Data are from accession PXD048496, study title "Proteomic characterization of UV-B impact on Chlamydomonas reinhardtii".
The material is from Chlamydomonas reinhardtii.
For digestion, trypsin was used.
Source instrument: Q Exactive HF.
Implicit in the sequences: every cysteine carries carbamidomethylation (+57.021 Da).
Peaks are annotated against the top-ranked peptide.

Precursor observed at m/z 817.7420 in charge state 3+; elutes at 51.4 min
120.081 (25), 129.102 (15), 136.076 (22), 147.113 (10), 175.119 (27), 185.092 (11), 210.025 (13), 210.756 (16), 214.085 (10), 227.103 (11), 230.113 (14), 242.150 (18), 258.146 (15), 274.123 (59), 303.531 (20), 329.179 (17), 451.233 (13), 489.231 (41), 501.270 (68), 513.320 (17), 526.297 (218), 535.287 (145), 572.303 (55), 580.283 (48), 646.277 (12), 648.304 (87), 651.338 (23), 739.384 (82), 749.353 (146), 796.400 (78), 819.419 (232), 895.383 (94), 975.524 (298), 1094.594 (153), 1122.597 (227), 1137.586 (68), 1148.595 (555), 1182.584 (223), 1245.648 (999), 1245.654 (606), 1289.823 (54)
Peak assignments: {"y(1) +K": 147.113, "y(4) +PYQ": 535.287, "y(10)": 1182.584, "b(4)": 526.297, "b(9)": 975.524, "b(10) +F": 1122.597, "y(1)-H2O": 129.102, "y(2)-NH3": 258.146, "a(10)": 1094.594, "F immonium": 120.081, "Y immonium": 136.076}
Top hit: (+27.99)-DILRPPPTGFM(+15.99)PENVAHPYQK
Certainty: 0.30